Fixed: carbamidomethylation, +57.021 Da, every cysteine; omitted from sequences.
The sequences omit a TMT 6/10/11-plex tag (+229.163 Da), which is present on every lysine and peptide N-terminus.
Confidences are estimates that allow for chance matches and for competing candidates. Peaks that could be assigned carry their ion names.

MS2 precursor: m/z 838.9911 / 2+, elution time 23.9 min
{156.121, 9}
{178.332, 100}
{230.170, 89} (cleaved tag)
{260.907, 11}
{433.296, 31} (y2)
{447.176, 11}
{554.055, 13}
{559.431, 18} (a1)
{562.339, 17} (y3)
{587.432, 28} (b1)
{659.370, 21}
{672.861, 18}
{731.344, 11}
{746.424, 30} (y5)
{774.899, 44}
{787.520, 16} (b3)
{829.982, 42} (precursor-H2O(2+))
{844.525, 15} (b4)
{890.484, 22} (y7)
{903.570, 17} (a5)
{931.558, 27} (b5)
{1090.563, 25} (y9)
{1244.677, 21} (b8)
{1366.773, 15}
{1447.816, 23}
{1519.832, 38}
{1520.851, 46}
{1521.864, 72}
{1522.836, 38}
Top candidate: KAEGSPSEGK, 0.99
Elemental formula: C64[13C]12H128N15[15N]3O23; Calculated mass: 1675.9713 Da; Matched intensity: 46%; Measured neutral mass: 1675.968 Da; Order taken from the database: A2-E3, P6-S7, G9-K10

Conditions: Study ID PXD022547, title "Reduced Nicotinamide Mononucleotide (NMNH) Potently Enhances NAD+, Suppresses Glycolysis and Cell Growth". Sample organism: Homo sapiens. Experimental condition: material: cultured cells. Proteolytic enzyme: trypsin. The instrument was Orbitrap Fusion Lumos, and the fragmentation method was HCD.